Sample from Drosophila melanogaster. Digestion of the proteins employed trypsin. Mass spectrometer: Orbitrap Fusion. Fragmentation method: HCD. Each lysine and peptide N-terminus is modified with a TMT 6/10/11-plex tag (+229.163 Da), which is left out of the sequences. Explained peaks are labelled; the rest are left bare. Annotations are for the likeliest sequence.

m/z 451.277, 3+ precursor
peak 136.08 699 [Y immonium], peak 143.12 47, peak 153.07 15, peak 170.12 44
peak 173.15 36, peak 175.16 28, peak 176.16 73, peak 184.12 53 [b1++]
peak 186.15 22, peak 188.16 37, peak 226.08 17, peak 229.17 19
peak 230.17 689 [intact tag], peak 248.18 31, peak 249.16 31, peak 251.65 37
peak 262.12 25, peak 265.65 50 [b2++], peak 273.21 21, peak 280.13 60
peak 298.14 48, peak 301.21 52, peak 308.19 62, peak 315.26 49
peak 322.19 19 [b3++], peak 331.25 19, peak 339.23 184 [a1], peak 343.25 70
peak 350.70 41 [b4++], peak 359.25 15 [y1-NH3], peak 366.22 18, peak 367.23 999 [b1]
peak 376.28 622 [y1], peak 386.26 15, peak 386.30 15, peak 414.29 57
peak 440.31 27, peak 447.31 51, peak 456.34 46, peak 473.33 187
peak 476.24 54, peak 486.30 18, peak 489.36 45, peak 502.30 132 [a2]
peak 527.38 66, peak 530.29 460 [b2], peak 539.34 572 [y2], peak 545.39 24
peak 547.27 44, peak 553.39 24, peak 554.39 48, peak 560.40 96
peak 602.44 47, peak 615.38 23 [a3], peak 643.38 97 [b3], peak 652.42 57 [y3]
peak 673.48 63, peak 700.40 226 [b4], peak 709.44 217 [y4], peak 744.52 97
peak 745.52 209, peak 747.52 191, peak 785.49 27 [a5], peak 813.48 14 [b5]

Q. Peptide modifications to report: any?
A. No modifications to list.

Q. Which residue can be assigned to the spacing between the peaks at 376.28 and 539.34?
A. The match is tyrosine (Y): gap 163.06, residue mass 163.06.

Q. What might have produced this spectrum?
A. HYLGLYK (confidence 99%)

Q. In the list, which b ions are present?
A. b1, b2, b3, b4 and b5.

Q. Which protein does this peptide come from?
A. Mannose-1-phosphate guanylyltransferase regulatory subunit alpha (Gmppa, Q8SXU3), residues 269 to 275.

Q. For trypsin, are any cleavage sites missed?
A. No.

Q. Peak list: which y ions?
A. y1, y2, y3 and y4.